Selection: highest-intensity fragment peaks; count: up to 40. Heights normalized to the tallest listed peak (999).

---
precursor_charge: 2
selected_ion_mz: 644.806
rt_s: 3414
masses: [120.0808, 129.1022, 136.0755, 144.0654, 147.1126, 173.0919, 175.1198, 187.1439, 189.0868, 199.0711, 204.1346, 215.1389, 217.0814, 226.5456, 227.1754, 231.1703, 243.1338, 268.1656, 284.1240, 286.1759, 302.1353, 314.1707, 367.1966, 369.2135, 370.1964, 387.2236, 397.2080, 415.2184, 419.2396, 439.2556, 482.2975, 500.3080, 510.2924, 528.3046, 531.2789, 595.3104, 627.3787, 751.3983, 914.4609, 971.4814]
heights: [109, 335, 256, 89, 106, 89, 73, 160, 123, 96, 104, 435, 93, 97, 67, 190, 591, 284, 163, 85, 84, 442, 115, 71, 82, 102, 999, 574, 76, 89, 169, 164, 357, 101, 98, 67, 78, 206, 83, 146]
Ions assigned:
y1+ +K	147.1126
y2+ +G	204.1346
y3+ +Y	367.1966
y5+ +DL	595.3104
y7+ +GV	751.3983
y8+ +Y	914.4609
y9+ +G	971.4814
b2+ +DT	217.0814
y1-H2O+	129.1022
b2-H2O+	199.0711
a2+	189.0868
immonium Y	136.0755
Interpretation: DTTGYGVDLYGK
Match probability: 99%
Monoisotopic mass: 1287.5983 Da
Explained intensity: 23%
Bond coverage: 8 of 11
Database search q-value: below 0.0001
From protein: Ribosomal protein uS12 methylthiotransferase RimO (rimO, H9UDW7)
Location: 196-207
Precursor neutral mass: 1287.597 Da

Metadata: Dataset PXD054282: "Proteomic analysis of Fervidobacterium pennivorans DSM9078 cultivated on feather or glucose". Material from Fervidobacterium pennivorans DSM 9078 was analysed. Recorded for this sample: strain: DSM 9078; genome: CP003260. The digesting enzyme was trypsin. Recorded on Orbitrap Exploris 480.